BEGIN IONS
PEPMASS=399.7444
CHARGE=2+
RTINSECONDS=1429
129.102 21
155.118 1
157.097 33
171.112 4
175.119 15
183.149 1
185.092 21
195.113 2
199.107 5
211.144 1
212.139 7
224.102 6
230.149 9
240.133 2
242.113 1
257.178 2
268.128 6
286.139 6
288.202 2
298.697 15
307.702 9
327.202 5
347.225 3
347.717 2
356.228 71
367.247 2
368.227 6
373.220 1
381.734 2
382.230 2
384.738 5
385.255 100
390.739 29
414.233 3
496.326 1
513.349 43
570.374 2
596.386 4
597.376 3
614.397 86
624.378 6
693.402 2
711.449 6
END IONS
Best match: SPTKPLR
How sure: 99%
Calculated monoisotopic mass: 797.4759 Da
Precursor mass error: -2.1 ppm
Bonds covered: 6 of 6
Organism: Homo sapiens
Neutral mass: 797.474 Da
Residues the ladder does not order: none
Assignments:
157.097: a2
175.119: y1
183.149: int PL-CO
185.092: b2
199.107: b4-NH3++
211.144: int PL
212.139: int TK-H2O
230.149: int TK
257.178: y4++
268.128: b3-H2O
286.139: b3
288.202: y2
298.697: y5-H2O++
307.702: y5++
327.202: int PTK
347.225: y6-H2O++
347.717: y6-NH3++
356.228: y6++
367.247: y3-H2O
368.227: y3-NH3
385.255: y3
390.739: prec-H2O++
414.233: b4
496.326: y4-NH3
513.349: y4
596.386: y5-H2O
597.376: y5-NH3
614.397: y5
711.449: y6

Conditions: The sample was taken from Homo sapiens. Frag. method: HCD.